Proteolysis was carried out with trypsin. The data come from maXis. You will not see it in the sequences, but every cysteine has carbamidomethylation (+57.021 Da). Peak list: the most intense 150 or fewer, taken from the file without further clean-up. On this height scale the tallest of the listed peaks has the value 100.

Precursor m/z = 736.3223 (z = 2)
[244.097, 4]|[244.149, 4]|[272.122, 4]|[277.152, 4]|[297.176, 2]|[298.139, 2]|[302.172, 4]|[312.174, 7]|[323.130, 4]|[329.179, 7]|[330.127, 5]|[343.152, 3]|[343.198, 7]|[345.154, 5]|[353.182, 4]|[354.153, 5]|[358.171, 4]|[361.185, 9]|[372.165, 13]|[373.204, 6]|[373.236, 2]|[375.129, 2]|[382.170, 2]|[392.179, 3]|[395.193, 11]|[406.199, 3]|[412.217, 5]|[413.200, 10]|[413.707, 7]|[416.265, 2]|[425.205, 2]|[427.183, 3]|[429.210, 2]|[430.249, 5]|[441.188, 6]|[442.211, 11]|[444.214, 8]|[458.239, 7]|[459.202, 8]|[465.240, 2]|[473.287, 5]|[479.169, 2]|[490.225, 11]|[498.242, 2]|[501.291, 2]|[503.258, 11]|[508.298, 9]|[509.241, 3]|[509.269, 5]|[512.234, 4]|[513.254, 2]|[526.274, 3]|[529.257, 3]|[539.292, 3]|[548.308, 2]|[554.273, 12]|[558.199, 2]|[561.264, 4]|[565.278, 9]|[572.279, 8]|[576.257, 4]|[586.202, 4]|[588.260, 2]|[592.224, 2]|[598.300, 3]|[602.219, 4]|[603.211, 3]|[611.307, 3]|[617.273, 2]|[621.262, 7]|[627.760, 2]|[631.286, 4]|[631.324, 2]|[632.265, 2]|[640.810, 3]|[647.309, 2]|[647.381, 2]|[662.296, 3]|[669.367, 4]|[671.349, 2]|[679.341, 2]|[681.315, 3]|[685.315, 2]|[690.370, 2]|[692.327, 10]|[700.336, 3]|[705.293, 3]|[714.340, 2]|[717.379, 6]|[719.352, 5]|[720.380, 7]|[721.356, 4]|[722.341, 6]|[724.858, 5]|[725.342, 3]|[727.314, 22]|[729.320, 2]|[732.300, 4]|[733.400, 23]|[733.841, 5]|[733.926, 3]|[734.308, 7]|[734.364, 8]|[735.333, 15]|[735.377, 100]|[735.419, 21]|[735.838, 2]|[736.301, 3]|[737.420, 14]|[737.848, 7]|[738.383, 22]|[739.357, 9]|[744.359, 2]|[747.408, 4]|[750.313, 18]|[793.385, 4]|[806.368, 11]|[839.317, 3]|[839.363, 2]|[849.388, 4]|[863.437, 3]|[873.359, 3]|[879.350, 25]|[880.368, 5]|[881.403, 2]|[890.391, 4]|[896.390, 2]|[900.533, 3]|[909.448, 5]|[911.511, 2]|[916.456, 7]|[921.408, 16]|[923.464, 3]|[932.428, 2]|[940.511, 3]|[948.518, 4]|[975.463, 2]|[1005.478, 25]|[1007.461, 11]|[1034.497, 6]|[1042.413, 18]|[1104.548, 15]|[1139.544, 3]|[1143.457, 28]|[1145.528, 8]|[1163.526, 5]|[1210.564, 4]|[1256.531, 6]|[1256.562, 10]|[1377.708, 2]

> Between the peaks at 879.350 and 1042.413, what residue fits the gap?
Observed 163.063, residue mass 163.063, matched to tyrosine (Y).

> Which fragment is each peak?
361.185 y3 | 490.225 y4 | 621.262 y5 | 750.313 y6 | 879.350 y7 | 1042.413 y8 | 1143.457 y9 | 1256.531 y10 | 329.179 b3 | 722.341 b6 | 732.300 y6-H2O | 412.217 b4-H2O | 413.200 b4-NH3 | 576.257 b5-NH3 | 727.314 p-H2O++ | 302.172 int. SLT

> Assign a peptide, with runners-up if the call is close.
1. QSLTYEEMEGER (confident)